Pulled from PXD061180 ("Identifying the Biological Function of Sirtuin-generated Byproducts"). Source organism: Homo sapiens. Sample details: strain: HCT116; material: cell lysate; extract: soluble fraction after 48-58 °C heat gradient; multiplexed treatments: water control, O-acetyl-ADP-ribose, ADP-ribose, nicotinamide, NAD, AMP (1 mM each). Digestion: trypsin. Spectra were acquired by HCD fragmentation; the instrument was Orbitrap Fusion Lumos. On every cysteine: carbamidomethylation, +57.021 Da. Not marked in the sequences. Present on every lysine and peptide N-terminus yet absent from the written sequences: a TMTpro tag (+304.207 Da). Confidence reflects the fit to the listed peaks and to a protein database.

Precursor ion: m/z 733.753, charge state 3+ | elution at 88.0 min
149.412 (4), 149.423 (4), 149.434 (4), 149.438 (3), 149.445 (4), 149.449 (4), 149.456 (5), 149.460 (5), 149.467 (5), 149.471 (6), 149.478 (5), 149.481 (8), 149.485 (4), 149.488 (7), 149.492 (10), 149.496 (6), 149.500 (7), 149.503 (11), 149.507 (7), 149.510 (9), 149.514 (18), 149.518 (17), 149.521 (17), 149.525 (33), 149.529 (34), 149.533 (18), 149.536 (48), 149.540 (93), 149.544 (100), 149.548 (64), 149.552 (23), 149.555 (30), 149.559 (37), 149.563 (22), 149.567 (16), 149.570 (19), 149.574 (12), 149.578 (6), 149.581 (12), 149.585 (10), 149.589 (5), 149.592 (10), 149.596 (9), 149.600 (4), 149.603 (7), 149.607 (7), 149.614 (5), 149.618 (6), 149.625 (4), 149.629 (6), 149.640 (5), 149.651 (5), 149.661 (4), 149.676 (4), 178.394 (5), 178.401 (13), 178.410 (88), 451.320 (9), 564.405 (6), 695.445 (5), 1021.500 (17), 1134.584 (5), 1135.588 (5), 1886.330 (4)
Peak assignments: {"451.32": "y1+", "564.41": "y2+", "695.45": "y3+", "1021.50": "b6+", "1134.58": "b7+", "1135.59": "b7+ iso1"}
Best candidate: ELTDEEILASVMIK (probable, 90%)
Chemical formula: C85[13C]14H169N17[15N]4O31S; Explained intensity: 5%; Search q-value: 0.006; Neutral mass: 2198.237 Da; Residues whose order the peaks leave open: E1-E6, L8-V11